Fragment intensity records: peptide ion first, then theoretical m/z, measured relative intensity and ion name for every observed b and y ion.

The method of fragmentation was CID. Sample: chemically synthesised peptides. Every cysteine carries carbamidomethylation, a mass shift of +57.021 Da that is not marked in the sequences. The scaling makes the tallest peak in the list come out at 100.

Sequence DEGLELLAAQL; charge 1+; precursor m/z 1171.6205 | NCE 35
> [402.235,1] <y4>
> [415.182,1] <b4>
> [515.319,3] <y5>
> [544.225,2] <b5>
> [628.403,3] <y6>
> [657.309,10] <b6>
> [757.445,2] <y7>
> [770.393,35] <b7>
> [841.430,55] <b8>
> [870.529,1] <y8>
> [912.467,100] <b9>
> [927.551,4] <y9>
> [1040.526,83] <b10>
> [1056.594,3] <y10>

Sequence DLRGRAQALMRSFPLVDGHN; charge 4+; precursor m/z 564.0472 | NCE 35
> [164.074,1] <y3^2>
> [193.113,1] <b3^2>
> [200.119,1] <b5^3>
> [221.588,1] <y4^2>
> [221.624,1] <b4^2>
> [229.118,5] <b2>
> [266.484,1] <b7^3>
> [270.120,6] <y2>
> [271.122,2] <y5^2>
> [290.163,1] <b8^3>
> [299.675,3] <b5^2>
> [327.141,42] <y3>
> [327.664,42] <y6^2>
> [335.193,15] <b6^2>
> [371.538,2] <b10^3>
> [376.190,9] <y7^2>
> [381.196,3] <y10^3>
> [385.219,11] <b3>
> [399.222,8] <b7^2>
> [424.877,10] <y11^3>
> [434.741,4] <b8^2>
> [442.168,14] <y4>
> [442.241,14] <b4>
> [449.725,5] <y8^2>
> [452.582,11] <b12^3>
> [462.571,4] <y12^3>
> [491.283,36] <b9^2>
> [533.956,13] <b14^3>
> [541.237,23] <y5>
> [552.616,14] <y15^3>
> [556.803,1] <b10^2>
> [604.649,100] <y16^3>
> [604.674,100] <b16^3>
> [623.656,84] <y17^3>
> [636.811,12] <y11^2>
> [654.321,14] <y6>
> [678.370,5] <b12^2>
> [693.353,32] <y12^2>
> [728.872,9] <y13^2>
> [751.373,20] <y7>
> [797.438,3] <b7>
> [800.430,8] <b14^2>
> [828.420,4] <y15^2>
> [856.972,10] <b15^2>
> [868.475,2] <b8>
> [898.442,8] <y8>
> [906.470,5] <y16^2>
> [906.507,5] <b16^2>
> [934.981,6] <y17^2>
> [964.020,2] <b17^2>
> [981.559,1] <b9>
> [985.474,3] <y9>
> [992.531,27] <b18^2>
> [1069.574,1] <y19^2>
> [1112.599,1] <b10>
> [1141.575,1] <y10>
> [1272.615,1] <y11>
> [1599.854,1] <b14>

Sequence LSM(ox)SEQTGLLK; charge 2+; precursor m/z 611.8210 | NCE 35
> [201.123,4] <b2>
> [260.197,17] <y2>
> [266.179,1] <y5^2>
> [330.208,5] <y6^2>
> [348.159,5] <b3>
> [373.281,6] <y3>
> [430.302,18] <y4>
> [435.191,5] <b4>
> [438.245,1] <y8^2>
> [511.763,100] <y9^2>
> [531.350,25] <y5>
> [555.279,57] <y10^2>
> [564.233,9] <b5>
> [659.409,31] <y6>
> [692.292,8] <b6>
> [788.451,19] <y7>
> [793.340,5] <b7>
> [850.361,3] <b8>
> [875.483,63] <y8>
> [963.445,12] <b9>
> [1022.519,15] <y9>
> [1076.529,15] <b10>
> [1109.551,5] <y10>

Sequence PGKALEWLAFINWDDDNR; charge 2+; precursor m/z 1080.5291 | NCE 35
> [354.214,3] <b4>
> [404.189,9] <y3>
> [467.298,8] <b5>
> [519.216,17] <y4>
> [557.308,1] <b10^2>
> [596.340,21] <b6>
> [633.281,1] <y10^2>
> [634.243,8] <y5>
> [689.823,1] <y11^2>
> [782.420,27] <b7>
> [782.863,27] <y12^2>
> [820.322,21] <y6>
> [821.425,8] <b14^2>
> [878.938,3] <b15^2>
> [895.504,62] <b8>
> [903.926,1] <y14^2>
> [934.365,81] <y7>
> [936.452,7] <b16^2>
> [939.444,2] <y15^2>
> [966.541,57] <b9>
> [993.473,2] <b17^2>
> [1032.003,4] <y17^2>
> [1047.449,50] <y8>
> [1113.609,37] <b10>
> [1194.517,78] <y9>
> [1226.693,67] <b11>
> [1265.555,100] <y10>
> [1340.736,14] <b12>
> [1378.639,50] <y11>
> [1526.815,10] <b13>
> [1564.718,50] <y12>
> [1641.842,17] <b14>
> [1693.760,21] <y13>
> [1756.869,12] <b15>
> [1806.845,10] <y14>
> [1871.896,21] <b16>
> [1877.882,8] <y15>
> [1985.939,3] <b17>